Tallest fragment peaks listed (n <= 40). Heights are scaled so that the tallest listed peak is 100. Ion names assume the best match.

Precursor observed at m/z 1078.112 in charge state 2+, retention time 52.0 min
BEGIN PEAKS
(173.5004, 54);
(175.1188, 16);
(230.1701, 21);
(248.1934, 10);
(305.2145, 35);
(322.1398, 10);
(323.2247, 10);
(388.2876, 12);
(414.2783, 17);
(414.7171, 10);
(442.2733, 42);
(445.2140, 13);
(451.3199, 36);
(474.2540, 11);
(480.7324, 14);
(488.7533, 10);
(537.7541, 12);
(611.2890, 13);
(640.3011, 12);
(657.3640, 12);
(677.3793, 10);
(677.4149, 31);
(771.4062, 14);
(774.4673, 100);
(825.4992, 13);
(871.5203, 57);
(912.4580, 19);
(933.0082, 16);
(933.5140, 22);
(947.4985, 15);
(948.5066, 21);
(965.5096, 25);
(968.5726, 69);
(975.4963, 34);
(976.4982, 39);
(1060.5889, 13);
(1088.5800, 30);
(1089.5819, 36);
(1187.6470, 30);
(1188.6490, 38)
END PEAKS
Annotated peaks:
451.3199 → y1 +K[TMTpro]
677.4149 → y3 +PE
774.4673 → y4 +P
871.5203 → y5 +P
968.5726 → y6 +P
442.2733 → b1 +[TMTpro]-H
657.3640 → b3 +SQ
771.4062 → b4 +N
975.4963 → b6 +GF
1088.5800 → b7 +I
1187.6470 → b8 +V
414.2783 → a1
947.4985 → a6
1060.5889 → a7
305.2145 → tag ion
976.4982 → b6 M+1
1089.5819 → b7 M+1
1188.6490 → b8 M+1
Candidates:
  [TMTpro]-HSQNGFIVPPPPEK[TMTpro] (high, 99%)
Monoisotopic mass: 2154.2083 Da
Intensity explained: 65%
Bonds covered: 10 of 13
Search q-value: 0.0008
Protein's organism: Rattus norvegicus
Observed mass: 2154.209 Da
Stretches of unproven order: S2-Q3, G5-F6, P12-E13

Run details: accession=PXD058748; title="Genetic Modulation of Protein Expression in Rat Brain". The sample material stems from Rattus norvegicus. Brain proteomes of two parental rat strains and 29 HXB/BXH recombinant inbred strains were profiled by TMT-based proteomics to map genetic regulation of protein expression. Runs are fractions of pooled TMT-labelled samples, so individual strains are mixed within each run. Conditions of this sample: material: whole brain. Proteolysis was carried out with trypsin. The instrument was Orbitrap Fusion, and the fragmentation method was HCD.